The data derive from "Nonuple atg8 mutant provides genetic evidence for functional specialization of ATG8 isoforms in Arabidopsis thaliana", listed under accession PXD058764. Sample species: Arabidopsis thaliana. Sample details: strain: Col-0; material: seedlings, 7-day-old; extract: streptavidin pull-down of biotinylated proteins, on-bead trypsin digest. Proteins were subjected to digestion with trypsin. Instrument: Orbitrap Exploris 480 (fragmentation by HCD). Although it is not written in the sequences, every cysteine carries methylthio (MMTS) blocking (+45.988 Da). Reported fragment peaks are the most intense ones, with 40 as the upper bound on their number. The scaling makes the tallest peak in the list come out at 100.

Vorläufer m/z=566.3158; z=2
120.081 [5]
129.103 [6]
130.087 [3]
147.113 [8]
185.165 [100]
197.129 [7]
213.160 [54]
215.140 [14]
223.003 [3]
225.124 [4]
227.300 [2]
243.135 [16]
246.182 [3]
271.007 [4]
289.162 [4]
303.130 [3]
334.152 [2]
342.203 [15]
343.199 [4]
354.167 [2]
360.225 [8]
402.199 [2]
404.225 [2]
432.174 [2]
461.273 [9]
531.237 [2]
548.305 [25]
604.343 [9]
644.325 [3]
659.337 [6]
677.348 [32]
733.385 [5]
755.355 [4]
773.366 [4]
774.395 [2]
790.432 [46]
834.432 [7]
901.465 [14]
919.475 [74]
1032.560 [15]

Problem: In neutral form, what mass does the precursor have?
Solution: Mass (neutral) 1130.617 Da, computed as (m/z − 1.00728) × 2.

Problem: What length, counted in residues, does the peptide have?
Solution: A total of 10 residues.

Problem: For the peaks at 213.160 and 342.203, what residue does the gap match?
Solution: The observed gap, 129.043, agrees with the residue mass of glutamate (E), 129.043.

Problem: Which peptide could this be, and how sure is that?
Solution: {"VLELESTNVK": "very strong"}

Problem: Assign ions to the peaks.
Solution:
129.10,y1-H2O
130.09,y1-NH3
147.11,y1
185.17,a2
213.16,b2
215.14,int(LE-CO)
225.12,int(LE-H2O)
243.14,int(LE)
246.18,y2
303.13,int(STN)
342.20,b3
343.20,y3-NH3
360.23,y3
402.20,int(STNV)
432.17,int(ESTN)
461.27,y4
548.31,y5
659.34,y6-H2O
677.35,y6
790.43,y7
901.47,y8-H2O
919.48,y8
1032.56,y9

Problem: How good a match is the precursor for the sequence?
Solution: The calculated m/z is 566.3164, so the error is -1.1 ppm.

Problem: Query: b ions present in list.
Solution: b2 and b3.